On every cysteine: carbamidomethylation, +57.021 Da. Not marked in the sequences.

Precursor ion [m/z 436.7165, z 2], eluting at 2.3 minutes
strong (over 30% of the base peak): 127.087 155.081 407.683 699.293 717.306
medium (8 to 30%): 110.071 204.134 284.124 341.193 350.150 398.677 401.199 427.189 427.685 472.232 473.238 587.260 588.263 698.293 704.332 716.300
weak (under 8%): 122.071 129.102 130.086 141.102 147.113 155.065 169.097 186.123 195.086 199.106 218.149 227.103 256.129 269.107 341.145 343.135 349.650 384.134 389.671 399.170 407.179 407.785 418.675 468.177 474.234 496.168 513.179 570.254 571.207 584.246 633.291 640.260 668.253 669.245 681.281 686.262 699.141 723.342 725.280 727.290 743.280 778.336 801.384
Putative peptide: APAYHDAK
Confidence: probable
Modified residues: none
Calculated mass: 871.4188 Da
Error: -0.4 ppm
Cleavages seen: 5 of 7
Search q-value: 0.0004
Order not fixed by the main ion series: Y4-D6
Annotated peaks:
401.20	y7++
110.07	immonium H
704.33	y6
129.10	y1-H2O
141.10	a2
147.11	y1
218.15	y2
169.10	b2
130.09	y1-NH3
633.29	y5
801.38	y7
Apparently also in the isolation window: GPEDMHGK/2 at m/z 435.69, with b2 155.08, y2 204.13, b3 284.12, y3 341.19, y4 472.23, y5 587.26, y6 716.30

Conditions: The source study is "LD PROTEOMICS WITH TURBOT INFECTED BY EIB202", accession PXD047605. The sample was sourced from Scophthalmus maximus. The protease used was trypsin. Instrument used: Q Exactive HF. Fragmentation used: HCD.